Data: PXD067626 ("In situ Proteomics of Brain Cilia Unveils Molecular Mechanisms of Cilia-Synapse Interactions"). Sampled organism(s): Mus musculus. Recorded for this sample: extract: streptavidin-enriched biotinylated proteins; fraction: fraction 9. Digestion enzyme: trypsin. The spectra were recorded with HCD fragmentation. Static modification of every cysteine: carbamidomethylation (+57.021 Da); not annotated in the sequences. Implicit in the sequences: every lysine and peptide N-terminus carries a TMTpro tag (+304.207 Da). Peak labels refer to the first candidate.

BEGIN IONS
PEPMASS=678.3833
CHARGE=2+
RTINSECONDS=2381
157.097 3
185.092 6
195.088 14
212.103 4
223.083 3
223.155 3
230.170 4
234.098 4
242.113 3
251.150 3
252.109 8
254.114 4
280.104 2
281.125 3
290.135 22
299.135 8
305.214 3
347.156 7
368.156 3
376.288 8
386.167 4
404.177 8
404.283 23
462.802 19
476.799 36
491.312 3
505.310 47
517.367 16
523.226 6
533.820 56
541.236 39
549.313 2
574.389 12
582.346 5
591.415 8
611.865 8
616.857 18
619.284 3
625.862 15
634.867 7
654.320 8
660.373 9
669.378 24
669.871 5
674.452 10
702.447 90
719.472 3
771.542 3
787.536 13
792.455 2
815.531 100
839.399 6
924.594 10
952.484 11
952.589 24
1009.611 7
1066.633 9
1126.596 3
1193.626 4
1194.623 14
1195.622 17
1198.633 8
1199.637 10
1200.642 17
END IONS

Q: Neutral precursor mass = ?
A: Neutral mass = 2 × (m/z − 1.00728) = 1354.752 Da.

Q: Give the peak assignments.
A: 290.14 is y3+ +PSS | 347.16 is y4+ +G | 404.18 is y5+ +G | 541.24 is y6+ +H | 654.32 is y7+ +L | 839.40 is y9+ +GQ | 952.48 is y10+ +L | 404.28 is b1+ +V | 517.37 is b2+ +L | 574.39 is b3+ +G | 702.45 is b4+ +Q | 815.53 is b5+ +L | 952.59 is b6+ +H | 476.80 is b6++ | 1009.61 is b7+ +G | 505.31 is b7++ | 1066.63 is b8+ +G | 533.82 is b8++ | 582.35 is b9++ +P | 625.86 is b10++ +S | 386.17 is y5-H2O+ | 523.23 is y6-H2O+ | 616.86 is b10-H2O++ | 376.29 is a1+ | 674.45 is a4+ | 787.54 is a5+ | 924.59 is a6+ | 669.38 is p-H2O++ | 669.87 is p-NH3++ | 157.10 is int PS-CO | 185.09 is int PS | 195.09 is int HG | 212.10 is int GGP | 223.16 is int LH-CO | 242.11 is int GPS | 251.15 is int LH | 252.11 is int HGG | 299.14 is int GGPS | 305.21 is whole tag

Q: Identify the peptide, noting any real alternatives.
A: VLGQLHGGPSS
How sure: very strong, 99%